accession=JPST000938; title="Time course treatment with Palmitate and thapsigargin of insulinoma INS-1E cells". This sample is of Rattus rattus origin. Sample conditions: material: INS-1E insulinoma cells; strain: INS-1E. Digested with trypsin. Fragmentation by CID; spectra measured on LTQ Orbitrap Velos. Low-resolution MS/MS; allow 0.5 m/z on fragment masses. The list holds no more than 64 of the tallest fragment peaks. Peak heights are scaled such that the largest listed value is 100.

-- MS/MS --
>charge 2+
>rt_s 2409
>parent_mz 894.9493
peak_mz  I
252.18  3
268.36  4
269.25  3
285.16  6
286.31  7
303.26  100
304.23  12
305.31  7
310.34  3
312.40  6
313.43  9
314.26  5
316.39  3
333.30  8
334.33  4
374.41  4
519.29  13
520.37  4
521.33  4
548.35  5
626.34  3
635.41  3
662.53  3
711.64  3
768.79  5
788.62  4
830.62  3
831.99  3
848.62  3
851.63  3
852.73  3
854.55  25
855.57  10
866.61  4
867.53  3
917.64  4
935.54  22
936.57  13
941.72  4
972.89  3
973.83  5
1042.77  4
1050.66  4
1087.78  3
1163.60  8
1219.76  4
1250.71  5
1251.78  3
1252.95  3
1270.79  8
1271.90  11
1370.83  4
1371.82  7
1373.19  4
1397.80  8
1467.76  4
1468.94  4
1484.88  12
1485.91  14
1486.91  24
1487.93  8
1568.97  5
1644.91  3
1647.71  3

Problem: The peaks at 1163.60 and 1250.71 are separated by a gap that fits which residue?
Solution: A difference of 87.11 is observed; it matches serine (S), residue mass 87.03.

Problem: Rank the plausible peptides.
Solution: [+304.2054]-SFSLDSTLDTDQR [99%]

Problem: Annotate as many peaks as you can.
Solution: {"y2-NH3": 286.31, "y2": 303.26, "y6 2+": 374.41, "y4": 519.29, "y4 isotope": 520.37, "b2-H2O": 521.33, "a4": 711.64, "y7-H2O": 830.62, "y7": 848.62, "b5": 854.55, "b5 isotope": 855.57, "y8-H2O": 917.64, "y8": 935.54, "y8 isotope": 936.57, "b6": 941.72, "b7": 1042.77, "y9": 1050.66, "y10": 1163.60, "y11": 1250.71, "y11 isotope": 1251.78, "b9": 1270.79, "b10": 1371.82, "y12": 1397.80, "b11-H2O": 1468.94, "b11": 1486.91, "b11 isotope": 1487.93}